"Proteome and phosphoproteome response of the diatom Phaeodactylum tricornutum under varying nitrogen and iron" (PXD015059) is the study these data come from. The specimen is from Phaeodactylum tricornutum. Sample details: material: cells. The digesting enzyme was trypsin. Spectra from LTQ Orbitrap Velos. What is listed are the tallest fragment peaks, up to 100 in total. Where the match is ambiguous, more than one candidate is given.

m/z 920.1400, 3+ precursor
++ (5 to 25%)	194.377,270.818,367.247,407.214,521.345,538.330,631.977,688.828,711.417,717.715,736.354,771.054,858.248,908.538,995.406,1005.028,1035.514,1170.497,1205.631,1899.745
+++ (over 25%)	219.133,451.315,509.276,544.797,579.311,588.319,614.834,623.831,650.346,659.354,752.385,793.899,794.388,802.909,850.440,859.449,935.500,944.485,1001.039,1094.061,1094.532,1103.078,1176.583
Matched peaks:
219.133	y2
407.214	y4
509.276	b7^2+
544.797	b8^2+
588.319	b9^2+
623.831	b10^2+
659.354	b11^2+
752.385	b13^2+
802.909	b14^2+
859.449	b15^2+
1103.078	b20^2+
1176.583	b21^2+
579.311	b9-H2O^2+
614.834	b10-H2O^2+
650.346	b11-H2O^2+
793.899	b14-H2O^2+
794.388	b14-NH3^2+
850.440	b15-H2O^2+
944.485	b17-H2O^2+
1001.039	b18-H2O^2+
1094.061	b20-H2O^2+
Candidates:
1) QK(itraq8)DQAAAASAAADTISTLDAFTSSL, good
PTMs: an iTRAQ 8-plex tag on K2 | Molecular formula: C110[13C]7H192N31[15N]O44 | Monoisotopic mass: 2757.3975 Da | Mass error: +0.2 ppm | Backbone bonds with an ion: 11 of 24 | From protein: Uncharacterized protein (PTTT1_LOCUS10776, A0A8J9S4S7) | Organism: Phaeodactylum tricornutum | Precursor neutral mass: 2757.398 Da | Order not shown by the fragments: Q1-A7, A12-D13, S16-A20, T22-S23, S24-L25